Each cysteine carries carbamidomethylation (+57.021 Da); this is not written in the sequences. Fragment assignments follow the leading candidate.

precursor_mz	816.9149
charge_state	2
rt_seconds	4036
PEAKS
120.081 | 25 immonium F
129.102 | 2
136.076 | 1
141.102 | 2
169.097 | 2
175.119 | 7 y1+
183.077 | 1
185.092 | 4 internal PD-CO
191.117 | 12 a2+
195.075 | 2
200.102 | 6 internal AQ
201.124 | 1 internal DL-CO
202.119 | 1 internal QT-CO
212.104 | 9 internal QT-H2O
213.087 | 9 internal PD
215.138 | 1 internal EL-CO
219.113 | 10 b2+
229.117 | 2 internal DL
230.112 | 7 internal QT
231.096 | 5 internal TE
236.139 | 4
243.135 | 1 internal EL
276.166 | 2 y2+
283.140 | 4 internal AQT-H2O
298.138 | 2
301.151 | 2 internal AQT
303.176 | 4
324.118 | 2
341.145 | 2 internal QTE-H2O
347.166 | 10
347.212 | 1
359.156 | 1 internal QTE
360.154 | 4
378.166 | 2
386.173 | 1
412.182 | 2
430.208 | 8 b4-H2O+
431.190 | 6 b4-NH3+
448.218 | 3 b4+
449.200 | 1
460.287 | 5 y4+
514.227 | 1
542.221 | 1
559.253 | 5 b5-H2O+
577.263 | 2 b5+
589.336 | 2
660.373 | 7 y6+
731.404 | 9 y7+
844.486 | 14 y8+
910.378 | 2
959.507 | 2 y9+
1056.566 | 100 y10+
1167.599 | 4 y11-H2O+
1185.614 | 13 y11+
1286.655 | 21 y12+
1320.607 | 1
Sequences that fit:
  FAQTEPDLAAELATR (prob. 99%)
PTMs: none
Theoretical neutral mass: 1631.8155 Da
Bonds covered: 11 of 14
Measured neutral mass: 1631.815 Da

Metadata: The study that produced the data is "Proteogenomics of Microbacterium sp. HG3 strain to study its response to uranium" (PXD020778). The sample was taken from Microbacterium sp. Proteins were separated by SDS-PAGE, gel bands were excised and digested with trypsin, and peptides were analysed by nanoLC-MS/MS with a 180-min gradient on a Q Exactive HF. Sample details: strain: HG3. Digest: trypsin. The instrument in this experiment was Q Exactive HF.